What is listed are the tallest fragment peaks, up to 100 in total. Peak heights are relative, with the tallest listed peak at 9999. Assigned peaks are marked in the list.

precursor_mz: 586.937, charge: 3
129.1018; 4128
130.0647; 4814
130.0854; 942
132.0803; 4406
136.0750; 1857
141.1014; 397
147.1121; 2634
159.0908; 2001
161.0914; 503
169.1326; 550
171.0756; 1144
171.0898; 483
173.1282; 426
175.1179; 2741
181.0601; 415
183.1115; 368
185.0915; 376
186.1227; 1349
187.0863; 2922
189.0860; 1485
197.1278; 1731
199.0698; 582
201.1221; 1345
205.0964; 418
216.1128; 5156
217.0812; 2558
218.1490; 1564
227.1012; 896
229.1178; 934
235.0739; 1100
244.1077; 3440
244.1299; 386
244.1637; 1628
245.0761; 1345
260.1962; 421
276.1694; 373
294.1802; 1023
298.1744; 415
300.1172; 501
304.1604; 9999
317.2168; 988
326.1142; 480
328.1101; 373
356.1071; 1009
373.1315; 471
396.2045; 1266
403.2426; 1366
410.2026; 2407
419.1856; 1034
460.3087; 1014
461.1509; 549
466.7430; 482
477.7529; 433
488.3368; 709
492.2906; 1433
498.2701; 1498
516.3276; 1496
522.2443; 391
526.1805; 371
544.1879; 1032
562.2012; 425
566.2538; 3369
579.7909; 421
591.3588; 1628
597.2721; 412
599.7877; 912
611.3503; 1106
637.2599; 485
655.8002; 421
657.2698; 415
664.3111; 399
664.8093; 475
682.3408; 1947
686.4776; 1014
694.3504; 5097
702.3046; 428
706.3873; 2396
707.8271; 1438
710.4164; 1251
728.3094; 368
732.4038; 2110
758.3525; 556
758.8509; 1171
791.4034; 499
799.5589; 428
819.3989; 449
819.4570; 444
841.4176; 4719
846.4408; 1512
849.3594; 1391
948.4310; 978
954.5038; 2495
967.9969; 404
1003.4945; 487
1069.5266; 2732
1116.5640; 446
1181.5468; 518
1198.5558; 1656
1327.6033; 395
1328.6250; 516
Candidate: no confident match

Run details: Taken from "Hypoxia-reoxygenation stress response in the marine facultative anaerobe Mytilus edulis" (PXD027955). Organism: Mytilus edulis. Sample details: material: digestive gland mitochondria; extract: phosphoprotein enrichment; treatment: hypoxia-reoxygenation (10 min anoxia, 15 min reoxygenation). Protease used: trypsin. Instrument | Q Exactive.